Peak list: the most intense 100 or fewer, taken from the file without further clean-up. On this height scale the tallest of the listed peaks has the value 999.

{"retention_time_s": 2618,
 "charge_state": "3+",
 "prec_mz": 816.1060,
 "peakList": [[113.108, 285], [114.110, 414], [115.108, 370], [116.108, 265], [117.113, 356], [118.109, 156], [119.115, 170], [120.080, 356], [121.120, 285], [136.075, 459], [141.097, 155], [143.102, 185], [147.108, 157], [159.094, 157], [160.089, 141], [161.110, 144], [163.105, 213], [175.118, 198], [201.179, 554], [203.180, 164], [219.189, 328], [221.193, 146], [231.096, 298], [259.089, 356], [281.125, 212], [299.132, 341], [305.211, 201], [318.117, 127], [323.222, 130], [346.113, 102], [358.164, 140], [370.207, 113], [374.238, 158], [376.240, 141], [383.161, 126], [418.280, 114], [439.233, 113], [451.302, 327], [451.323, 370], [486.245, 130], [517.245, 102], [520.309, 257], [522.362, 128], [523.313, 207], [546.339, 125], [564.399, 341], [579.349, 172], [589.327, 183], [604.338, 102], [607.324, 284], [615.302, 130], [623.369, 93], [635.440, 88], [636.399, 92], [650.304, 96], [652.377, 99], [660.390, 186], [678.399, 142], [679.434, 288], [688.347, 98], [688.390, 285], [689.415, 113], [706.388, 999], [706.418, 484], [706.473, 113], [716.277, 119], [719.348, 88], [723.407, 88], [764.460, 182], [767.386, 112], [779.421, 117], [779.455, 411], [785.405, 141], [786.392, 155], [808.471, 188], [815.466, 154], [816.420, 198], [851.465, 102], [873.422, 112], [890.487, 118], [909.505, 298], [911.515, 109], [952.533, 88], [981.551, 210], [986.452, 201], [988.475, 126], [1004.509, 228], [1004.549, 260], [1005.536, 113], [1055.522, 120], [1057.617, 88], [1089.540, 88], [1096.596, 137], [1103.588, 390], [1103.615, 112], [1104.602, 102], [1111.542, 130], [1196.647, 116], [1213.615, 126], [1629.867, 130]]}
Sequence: [iTRAQ8plex]-SQSVPSNVFSSLTEDLK[iTRAQ8plex] (99%)
Ions assigned:
* 451.323 = y1+
* 564.399 = y2+
* 679.434 = y3+
* 808.471 = y4+
* 909.505 = y5+
* 1196.647 = y8+
* 520.309 = b2+
* 607.324 = b3+
* 706.388 = b4+
* 890.487 = b6+
* 1004.549 = b7+
* 1103.588 = b8+
* 911.515 = y14-H2O++
* 589.327 = b3-H2O+
* 688.390 = b4-H2O+
* 579.349 = a3+
* 281.125 = internal PSN-H2O
* 299.132 = internal PSN
* 305.211 = tag ion
* 113.108 = reporter ion
* 114.110 = reporter ion
* 115.108 = reporter ion
* 116.108 = reporter ion
* 117.113 = reporter ion
* 118.109 = reporter ion
* 119.115 = reporter ion
* 121.120 = reporter ion
Apparently also in the isolation window: [iTRAQ8plex]-AFIAGVADDNGYGWAIAK[iTRAQ8plex], charge 3, m/z 816.43; its peaks: b2+ 523.313, y3+ 635.440, b3+ 636.399, y4+ 706.473, b5+ 764.460

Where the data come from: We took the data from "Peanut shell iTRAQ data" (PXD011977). The sample derives from Arachis hypogaea. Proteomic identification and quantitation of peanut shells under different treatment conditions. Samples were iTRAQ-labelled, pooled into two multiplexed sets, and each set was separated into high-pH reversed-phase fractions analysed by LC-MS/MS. Experimental condition: run type: fraction series; material: shell; extract: high-pH reversed-phase peptide fraction; itraq channels: mixed treatment conditions. For digestion, trypsin was used. MS/MS acquired on TripleTOF 5600.